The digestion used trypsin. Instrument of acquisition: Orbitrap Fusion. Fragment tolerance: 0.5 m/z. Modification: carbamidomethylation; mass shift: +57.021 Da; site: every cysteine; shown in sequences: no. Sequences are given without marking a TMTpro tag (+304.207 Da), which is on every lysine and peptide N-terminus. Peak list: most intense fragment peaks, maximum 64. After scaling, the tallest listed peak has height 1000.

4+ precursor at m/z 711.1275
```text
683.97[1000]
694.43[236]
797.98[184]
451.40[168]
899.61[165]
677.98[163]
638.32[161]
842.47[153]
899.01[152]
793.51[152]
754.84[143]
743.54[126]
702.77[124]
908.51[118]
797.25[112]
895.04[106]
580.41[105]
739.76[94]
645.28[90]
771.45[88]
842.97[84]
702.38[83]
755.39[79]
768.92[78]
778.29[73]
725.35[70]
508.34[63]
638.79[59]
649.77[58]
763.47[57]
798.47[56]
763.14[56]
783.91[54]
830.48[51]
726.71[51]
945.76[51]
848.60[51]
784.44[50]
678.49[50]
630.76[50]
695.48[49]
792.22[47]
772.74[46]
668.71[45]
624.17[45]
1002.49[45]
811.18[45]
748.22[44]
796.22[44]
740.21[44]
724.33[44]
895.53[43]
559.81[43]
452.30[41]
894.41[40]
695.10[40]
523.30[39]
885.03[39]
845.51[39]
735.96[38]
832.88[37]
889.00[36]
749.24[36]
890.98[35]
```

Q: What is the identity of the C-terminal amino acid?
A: Residue: lysine (K).

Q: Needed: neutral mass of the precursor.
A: 2840.481 Da, i.e. (m/z − 1.00728) × 4.

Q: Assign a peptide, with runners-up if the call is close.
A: VAYSLNGHEFNFIHDVNEK
Posterior probability: 99%

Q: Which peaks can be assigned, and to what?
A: y1+ = 451.40; y2+ = 580.41; y3+ = 694.43; y4+ = 793.51; y5+ = 908.51; y11++ = 848.60; y14++ = 1002.49; b4+ = 725.35; b11++ = 768.92; b12++ = 842.47; b13++ = 899.01; b15+++ = 683.97; b17+++ = 754.84; b18+++ = 797.98; b3+ or b9++ = 638.32; y1+ iso1 = 452.30

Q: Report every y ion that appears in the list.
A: y1, y2, y3, y4, y5, y11 and y14.

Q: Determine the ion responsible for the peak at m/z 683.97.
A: For m/z 683.97, the assignment is b15+++: the first 15 residues (VAYSLNGHEFNFIHD), charge 3+.

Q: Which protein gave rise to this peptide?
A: Lactadherin isoform a (MFGE8, G7MYS0), residues 160 to 178.

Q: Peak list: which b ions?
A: b4, b11, b12, b13, b15, b17 and b18.